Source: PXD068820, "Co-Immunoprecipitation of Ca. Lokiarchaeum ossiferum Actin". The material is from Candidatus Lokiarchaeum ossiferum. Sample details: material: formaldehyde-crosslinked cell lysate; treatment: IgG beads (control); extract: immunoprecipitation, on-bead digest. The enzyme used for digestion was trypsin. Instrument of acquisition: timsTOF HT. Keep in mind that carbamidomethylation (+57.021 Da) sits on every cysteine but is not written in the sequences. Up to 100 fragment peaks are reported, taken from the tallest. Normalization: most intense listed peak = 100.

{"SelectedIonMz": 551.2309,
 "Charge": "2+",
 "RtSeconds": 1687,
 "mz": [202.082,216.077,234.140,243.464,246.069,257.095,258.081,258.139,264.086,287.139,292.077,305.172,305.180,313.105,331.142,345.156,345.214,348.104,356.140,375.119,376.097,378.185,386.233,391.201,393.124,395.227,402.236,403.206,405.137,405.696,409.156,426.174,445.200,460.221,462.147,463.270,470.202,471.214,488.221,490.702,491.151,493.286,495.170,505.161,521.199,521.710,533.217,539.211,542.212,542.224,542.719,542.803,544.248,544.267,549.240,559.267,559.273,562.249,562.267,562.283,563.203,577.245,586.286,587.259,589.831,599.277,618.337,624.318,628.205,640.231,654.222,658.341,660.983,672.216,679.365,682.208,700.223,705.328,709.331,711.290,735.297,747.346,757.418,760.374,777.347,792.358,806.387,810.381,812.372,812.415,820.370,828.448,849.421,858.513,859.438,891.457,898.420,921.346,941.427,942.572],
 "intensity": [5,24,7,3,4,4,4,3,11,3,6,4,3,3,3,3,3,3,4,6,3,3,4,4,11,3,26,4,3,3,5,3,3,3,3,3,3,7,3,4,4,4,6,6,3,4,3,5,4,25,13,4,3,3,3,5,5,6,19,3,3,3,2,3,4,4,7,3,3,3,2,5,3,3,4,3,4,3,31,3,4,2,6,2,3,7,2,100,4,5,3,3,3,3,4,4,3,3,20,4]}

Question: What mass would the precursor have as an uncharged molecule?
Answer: 1100.447 Da [(m/z − 1.00728) × 2].

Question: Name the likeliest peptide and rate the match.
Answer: CMTFCPASK
Conf.: 0.99
Alternative assignments: -

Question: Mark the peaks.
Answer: a2 at 264.086 | b2 at 292.077 | y3 at 305.180 | b3-18 at 375.119 | b3 at 393.124 | y4 at 402.236 | y7^2+ at 405.696 | TFC internal at 409.156 | y8^2+ at 471.214 | parent-18^2+ at 542.224 | parent-17^2+ at 542.719 | y5-18 at 544.248 | y5 at 562.267 | b5-18 at 682.208 | b5 at 700.223 | y6 at 709.331 | y7-18 at 792.358 | y7 at 810.381 | y8 at 941.427